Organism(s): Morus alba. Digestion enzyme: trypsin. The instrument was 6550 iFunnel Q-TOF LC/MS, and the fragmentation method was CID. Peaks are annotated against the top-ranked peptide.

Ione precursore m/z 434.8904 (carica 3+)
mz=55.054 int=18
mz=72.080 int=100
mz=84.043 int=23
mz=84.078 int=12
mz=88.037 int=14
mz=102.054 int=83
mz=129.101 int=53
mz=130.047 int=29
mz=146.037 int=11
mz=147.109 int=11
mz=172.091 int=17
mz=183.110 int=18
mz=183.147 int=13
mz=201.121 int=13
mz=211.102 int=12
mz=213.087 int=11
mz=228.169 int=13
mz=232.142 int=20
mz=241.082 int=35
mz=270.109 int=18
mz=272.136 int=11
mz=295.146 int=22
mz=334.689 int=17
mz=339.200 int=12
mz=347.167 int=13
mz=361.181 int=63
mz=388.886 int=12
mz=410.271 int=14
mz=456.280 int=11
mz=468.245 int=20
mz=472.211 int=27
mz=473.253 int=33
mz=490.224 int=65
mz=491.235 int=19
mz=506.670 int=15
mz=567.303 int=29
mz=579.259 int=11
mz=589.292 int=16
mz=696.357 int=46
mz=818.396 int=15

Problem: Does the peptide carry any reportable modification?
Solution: No modification to report.

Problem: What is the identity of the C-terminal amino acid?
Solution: R (arginine).

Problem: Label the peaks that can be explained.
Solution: 72.08 [imm. V]; 102.05 [a1]; 490.22 [y4]; 361.18 [y3]; 696.36 [b6-H2O]; 241.08 [b2-H2O]; 473.25 [y8++]; 567.30 [b5-H2O]; 472.21 [y4-H2O]; 84.04 [imm. E-H2O]; 295.15 [y5++]; 468.25 [b4-H2O]; 232.14 [y2]; 172.09 [y3-H2O++]; 589.29 [y5]; 228.17 [int VK]; 456.28 [int EVKV]

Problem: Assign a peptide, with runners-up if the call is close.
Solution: EEVKVEVEEGR 99%

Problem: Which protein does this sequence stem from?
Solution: Uncharacterized protein (L484_000338, W9T1P1, Morus notabilis), residues 74 to 84; it is shared, with other genes numbering 3.

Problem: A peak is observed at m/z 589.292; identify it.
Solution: The signal at m/z 589.292 corresponds to y5, namely the last 5 residues (VEEGR), charge 1+.